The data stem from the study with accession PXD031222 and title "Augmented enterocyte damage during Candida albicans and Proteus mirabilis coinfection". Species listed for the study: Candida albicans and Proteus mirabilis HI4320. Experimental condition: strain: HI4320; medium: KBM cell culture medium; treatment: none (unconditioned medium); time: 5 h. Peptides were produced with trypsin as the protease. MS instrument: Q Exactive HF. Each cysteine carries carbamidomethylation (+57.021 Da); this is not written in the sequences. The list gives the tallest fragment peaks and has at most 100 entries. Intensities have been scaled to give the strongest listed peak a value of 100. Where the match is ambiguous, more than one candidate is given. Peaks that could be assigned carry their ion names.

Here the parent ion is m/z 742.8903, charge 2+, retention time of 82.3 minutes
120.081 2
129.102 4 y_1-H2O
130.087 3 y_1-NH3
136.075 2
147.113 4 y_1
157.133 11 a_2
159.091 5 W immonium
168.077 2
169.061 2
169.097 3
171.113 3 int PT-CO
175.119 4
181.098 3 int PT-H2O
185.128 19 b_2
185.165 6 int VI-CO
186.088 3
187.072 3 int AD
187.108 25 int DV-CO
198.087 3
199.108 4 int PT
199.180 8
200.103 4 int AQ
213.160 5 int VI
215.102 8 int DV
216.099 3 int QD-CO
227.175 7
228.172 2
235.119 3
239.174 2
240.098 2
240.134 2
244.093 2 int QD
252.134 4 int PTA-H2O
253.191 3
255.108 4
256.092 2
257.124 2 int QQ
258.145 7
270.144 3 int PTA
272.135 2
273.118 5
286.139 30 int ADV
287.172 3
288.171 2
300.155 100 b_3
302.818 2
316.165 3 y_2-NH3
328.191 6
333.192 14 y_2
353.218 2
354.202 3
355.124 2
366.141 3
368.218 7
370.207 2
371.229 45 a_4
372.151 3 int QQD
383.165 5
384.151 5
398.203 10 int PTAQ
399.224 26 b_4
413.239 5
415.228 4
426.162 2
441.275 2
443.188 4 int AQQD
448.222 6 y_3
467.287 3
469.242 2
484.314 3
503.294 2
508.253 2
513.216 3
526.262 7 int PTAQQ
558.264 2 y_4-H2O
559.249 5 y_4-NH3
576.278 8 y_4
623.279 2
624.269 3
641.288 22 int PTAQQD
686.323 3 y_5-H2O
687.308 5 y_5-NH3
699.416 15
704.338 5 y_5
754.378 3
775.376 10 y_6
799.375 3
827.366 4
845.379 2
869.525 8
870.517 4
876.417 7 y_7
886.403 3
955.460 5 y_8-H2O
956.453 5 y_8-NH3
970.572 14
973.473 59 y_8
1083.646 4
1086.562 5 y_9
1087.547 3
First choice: IADVIPTAQQDWK (firm, 99%)
Protein's organism: Proteus mirabilis